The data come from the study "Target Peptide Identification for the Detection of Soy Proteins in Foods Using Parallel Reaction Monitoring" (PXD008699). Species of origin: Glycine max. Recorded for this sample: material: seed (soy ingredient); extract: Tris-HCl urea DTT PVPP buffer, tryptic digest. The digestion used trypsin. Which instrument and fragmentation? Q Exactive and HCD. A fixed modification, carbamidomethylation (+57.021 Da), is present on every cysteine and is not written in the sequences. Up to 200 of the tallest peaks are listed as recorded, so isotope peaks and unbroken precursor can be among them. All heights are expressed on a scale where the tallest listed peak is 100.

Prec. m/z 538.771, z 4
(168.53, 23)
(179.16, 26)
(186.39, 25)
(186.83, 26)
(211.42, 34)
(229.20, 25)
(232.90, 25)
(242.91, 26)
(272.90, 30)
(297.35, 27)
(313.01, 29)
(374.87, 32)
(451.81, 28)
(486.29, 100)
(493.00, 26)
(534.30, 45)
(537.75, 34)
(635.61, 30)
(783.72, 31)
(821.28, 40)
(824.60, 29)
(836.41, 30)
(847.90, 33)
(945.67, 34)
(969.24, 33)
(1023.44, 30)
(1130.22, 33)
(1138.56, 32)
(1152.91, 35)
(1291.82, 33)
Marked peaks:
486.29: y4
1138.56: y9
Top candidate: VESEGGLIQTWNSQHPELK
Match probability: 60%